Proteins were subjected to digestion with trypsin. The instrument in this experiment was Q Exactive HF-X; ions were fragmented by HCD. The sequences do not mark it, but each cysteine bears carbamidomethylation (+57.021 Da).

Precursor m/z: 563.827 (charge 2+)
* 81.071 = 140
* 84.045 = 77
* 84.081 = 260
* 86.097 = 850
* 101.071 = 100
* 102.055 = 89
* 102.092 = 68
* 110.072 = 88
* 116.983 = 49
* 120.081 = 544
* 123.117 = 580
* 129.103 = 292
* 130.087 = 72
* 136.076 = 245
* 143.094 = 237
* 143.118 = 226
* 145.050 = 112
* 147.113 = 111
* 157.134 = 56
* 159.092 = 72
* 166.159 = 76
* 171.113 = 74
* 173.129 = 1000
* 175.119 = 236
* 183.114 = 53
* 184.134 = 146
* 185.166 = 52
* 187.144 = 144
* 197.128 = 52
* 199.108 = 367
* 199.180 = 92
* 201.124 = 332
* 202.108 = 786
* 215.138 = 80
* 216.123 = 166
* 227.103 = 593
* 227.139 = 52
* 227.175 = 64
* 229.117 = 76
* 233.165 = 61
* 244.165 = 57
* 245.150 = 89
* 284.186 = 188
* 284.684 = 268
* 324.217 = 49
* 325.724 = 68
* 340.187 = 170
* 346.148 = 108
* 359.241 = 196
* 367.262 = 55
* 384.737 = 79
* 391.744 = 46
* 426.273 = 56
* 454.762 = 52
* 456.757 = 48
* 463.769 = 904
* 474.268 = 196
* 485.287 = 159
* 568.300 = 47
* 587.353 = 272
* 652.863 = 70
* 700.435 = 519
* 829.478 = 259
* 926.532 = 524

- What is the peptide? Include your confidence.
  TVPELLDIAR
Reliability: 99%
Next best: n/a

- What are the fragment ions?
  84.05 is imm. E-H2O; 86.10 is imm. L/I; 102.06 is imm. E; 173.13 is a2; 175.12 is y1; 183.11 is b2-H2O; 197.13 is int(VP); 199.11 is int(PE-CO); 199.18 is int(LL-CO); 201.12 is b2; 227.10 is int(PE); 227.18 is int(LL); 229.12 is int(LD); 340.19 is int(PEL); 359.24 is y3; 454.76 is y8-H2O++; 463.77 is y8++; 474.27 is y4; 568.30 is int(PELLD); 587.35 is y5; 700.44 is y6; 829.48 is y7; 926.53 is y8

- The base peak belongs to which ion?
  m/z 173.129 is assigned as a2, that is, the first 2 residues (TV), charge 1+, minus CO.

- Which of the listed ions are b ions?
  b2.

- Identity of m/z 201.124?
  m/z 201.124 represents b2, namely the first 2 residues (TV), charge 1+.